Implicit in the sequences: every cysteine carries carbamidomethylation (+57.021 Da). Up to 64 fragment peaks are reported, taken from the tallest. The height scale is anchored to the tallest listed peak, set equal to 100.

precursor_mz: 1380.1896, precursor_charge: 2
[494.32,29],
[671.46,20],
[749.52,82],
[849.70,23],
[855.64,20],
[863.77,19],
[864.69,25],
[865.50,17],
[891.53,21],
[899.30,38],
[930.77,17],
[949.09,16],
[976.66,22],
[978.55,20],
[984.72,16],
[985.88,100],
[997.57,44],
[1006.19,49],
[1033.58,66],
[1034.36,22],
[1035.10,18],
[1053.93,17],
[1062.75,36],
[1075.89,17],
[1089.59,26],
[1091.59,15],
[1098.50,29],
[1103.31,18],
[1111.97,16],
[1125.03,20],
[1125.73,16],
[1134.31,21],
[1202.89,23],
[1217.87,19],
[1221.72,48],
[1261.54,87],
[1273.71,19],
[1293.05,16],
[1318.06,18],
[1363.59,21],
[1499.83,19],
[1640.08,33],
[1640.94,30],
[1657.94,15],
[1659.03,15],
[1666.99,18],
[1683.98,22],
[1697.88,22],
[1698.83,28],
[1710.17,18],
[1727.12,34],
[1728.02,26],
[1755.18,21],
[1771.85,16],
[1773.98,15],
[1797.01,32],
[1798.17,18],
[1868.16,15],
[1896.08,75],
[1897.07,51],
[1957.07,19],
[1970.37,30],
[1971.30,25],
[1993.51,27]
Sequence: (+26)-VISWYDNESGYSNRVVDLAAYIAK 0.85; or something else 0.15
Calculated mass: 2758.3602 Da
Precursor mass error: +1.6 ppm
Share of listed intensity explained: 57%
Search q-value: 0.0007
Protein: Glyceraldehyde-3-phosphate dehydrogenase 1 (gapA, P09124)
Position in protein: 309-332
Protein's organism: Bacillus subtilis
Observed mass: 2758.365 Da
Fragment matches:
- 985.88: y18++
- 1261.54: y22++
- 749.52: y7
- 1896.08: b16
- 1033.58: b8
- 1897.07: b16 iso1
- 1006.19: b17++
- 899.30: b15++
- 1062.75: y10
- 1727.12: y16
- 1640.08: y15
- 1797.01: b15
- 1970.37: y18
- 1640.94: y15 iso1
- 494.32: y4 or b4-H2O
- 1698.83: b14 iso1
- 1728.02: y16 iso1
- 864.69: y8
- 1971.30: y18 iso1
- 849.70: b14++
- 1697.88: b14
- 976.66: y18-H2O++
- 1217.87: y21++
- 1798.17: b15 iso1
- 1318.06: y23++
- 865.50: y8 iso1

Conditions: The sample under study is from Bacillus subtilis subsp. subtilis str. 168. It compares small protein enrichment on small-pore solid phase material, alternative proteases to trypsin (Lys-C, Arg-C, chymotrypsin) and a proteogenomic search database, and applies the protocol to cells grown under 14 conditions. Cleavage enzyme: trypsin. Fragmentation used: CID. The fragment scans are low resolution (about ±0.5 m/z).